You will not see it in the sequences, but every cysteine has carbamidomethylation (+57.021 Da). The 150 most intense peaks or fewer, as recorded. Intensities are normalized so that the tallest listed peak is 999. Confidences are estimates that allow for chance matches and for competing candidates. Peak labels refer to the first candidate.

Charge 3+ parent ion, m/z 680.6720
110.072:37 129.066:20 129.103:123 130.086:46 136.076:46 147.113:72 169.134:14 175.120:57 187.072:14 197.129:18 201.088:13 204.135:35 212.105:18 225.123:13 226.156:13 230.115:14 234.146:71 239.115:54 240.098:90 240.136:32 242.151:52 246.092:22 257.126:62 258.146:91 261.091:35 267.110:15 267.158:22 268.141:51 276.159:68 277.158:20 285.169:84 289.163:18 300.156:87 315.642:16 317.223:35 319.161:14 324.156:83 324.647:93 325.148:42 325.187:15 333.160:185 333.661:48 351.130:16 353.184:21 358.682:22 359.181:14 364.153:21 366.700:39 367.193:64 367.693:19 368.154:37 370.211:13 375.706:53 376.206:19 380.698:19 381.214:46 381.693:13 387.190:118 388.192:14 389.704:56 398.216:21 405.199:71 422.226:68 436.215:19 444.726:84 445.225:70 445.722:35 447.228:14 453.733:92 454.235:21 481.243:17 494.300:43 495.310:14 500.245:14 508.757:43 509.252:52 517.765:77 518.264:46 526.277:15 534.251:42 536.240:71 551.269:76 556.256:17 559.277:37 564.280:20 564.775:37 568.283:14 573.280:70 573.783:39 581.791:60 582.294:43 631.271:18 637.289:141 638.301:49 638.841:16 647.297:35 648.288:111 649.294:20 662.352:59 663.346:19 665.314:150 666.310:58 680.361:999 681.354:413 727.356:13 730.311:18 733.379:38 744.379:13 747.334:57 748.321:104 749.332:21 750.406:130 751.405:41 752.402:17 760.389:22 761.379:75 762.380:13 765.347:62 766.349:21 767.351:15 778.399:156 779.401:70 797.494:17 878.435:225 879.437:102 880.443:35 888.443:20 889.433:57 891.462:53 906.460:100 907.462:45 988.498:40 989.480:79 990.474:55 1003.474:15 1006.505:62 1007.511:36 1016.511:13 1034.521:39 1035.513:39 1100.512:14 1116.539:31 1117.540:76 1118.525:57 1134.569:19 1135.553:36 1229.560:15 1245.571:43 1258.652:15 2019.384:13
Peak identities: 878.44 is y7+, 333.16 is b5++, 778.40 is b6+, 665.31 is b5+, 637.29 is y5+, 750.41 is a6+, 129.10 is y1-H2O+, 387.19 is y3-H2O+, 648.29 is b5-NH3+, 748.32 is y6-NH3+, 879.44 is y7+ iso1, 906.46 is b7+, 324.65 is b5-NH3++, 453.73 is b7++, 258.15 is y2-H2O+, 285.17 is b2+, 444.73 is b7-H2O++, 324.16 is b5-H2O++, 517.77 is b8++, 1117.54 is y9-NH3+, 551.27 is b4+, 761.38 is b6-NH3+, 147.11 is y1+, 536.24 is y4+, 405.20 is y3+, 445.23 is b7-H2O++ iso1, 573.28 is b9-NH3++, 779.40 is b6+ iso1, 276.16 is y2+, 422.23 is b3+, 765.35 is y6+, 1006.51 is y8+, 257.13 is int. QQ, 581.79 is b9++, 747.33 is y6-H2O+, 889.43 is b7-NH3+, 389.70 is b6++, 239.12 is int. HE-CO, 509.25 is b8-NH3++, 242.15 is int. IQ, 268.14 is b2-NH3+, 333.66 is b5++ iso1, 518.26 is b8++ iso1, 130.09 is y1-NH3+, 907.46 is b7+ iso1, 1245.57 is y10-NH3+, 582.29 is b9++ iso1, 508.76 is b8-H2O++, 534.25 is b4-NH3+, 325.15 is b5-NH3++ iso1, 751.41 is a6+ iso1, 573.78 is b9-NH3++ iso1, 1034.52 is b8+, 110.07 is H immonium, 1007.51 is y8+ iso1, 880.44 is y7+ iso2, 261.09 is int. ME, 647.30 is b5-H2O+, 1116.54 is y9-H2O+, 267.16 is b2-H2O+, 760.39 is b6-H2O+, 766.35 is y6+ iso1, 454.24 is b7++ iso1, 888.44 is b7-H2O+, 649.29 is b5-NH3+ iso1, 380.70 is b6-H2O++, 212.11 is int. QT-H2O, 752.40 is a6+ iso2, 767.35 is y6+ iso2, 1258.65 is b10-NH3+, 267.11 is int. HE, 388.19 is y3-H2O+ iso1, 230.12 is int. QT, 762.38 is b6-NH3+ iso1, 370.21 is int. IQQ, 1016.51 is b8-H2O+, 744.38 is b12-NH3++
Candidates:
1. QRHENIQQQLQTMEEK [99%]
PTMs: none; Molecular formula: C83H138N28O30S; Theoretical neutral mass: 2038.9854 Da; Error: +4.3 ppm; Cleavages seen: 14 of 15; Taxon: Homo sapiens; Measured neutral mass: 2038.994 Da; Order taken from the database: Q1-R2

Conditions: The origin of the sample is Homo sapiens. Enzyme: trypsin. These are HCD spectra.